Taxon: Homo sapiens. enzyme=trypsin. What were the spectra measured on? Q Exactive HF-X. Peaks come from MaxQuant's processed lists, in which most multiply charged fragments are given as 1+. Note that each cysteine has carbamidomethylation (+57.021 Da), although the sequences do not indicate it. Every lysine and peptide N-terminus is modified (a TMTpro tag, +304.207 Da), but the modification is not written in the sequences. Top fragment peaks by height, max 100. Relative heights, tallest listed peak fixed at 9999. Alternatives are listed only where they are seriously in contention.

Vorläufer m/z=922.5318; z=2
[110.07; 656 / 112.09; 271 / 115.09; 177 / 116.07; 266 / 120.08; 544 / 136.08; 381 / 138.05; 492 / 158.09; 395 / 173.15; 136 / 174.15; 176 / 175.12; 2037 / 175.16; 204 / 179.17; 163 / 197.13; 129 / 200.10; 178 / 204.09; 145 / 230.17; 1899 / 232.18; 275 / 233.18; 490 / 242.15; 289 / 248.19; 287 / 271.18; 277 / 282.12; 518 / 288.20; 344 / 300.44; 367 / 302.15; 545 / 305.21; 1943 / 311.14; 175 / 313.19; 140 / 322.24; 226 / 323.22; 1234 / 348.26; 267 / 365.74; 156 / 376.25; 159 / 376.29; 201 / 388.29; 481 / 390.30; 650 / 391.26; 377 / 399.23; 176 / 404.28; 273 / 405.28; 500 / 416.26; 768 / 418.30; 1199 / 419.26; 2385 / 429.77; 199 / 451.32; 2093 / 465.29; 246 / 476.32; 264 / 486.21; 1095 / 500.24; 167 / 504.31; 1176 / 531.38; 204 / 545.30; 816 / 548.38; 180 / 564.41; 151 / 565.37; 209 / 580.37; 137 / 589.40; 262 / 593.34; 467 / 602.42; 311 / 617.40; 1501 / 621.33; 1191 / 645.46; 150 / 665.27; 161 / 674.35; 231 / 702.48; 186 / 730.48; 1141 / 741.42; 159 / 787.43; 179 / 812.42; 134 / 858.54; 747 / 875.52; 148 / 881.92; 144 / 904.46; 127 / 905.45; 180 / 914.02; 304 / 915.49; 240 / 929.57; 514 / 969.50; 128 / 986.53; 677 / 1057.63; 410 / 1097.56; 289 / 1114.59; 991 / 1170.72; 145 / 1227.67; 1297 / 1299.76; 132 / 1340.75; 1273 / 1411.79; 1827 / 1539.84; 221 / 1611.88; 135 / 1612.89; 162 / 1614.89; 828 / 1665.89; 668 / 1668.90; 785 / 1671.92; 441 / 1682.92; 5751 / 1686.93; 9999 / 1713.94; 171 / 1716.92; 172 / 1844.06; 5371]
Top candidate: QALLQAQLEEQLR - very high
Modified residues: only the fixed ones | Molecular formula: C74[13C]7H139N21[15N]2O25 | Theoretical neutral mass: 1843.0488 Da | Matched intensity: 39% | Backbone bonds with an ion: 12 of 12 | Organism: Homo sapiens | Precursor neutral mass: 1843.049 Da
Peak identities: imm R-NH3 = 112.09; y1-NH3 = 158.09; y1 = 175.12; y2-NH3 = 271.18; y2 = 288.20; cleaved tag = 305.21; internal LQA = 313.19; y3-NH3 = 399.23; a1 = 405.28; y3 = 416.26; a2 = 476.32; internal QLEE = 500.24; b2 = 504.31; y4 = 545.30; a3 = 589.40; b3 = 617.40; y5 = 674.35; a4 = 702.48; b4 = 730.48; y6 = 787.43; b5 = 858.54; precursor-NH3++ = 914.02; y7 = 915.49; b6 = 929.57; y8-NH3 = 969.50; y8 = 986.53; b7 = 1057.63; y9-NH3 = 1097.56; y9 = 1114.59; b8 = 1170.72; y10 = 1227.67; b9 = 1299.76; y11 = 1340.75; y12 = 1411.79; b11-NH3 = 1539.84; precursor = 1844.06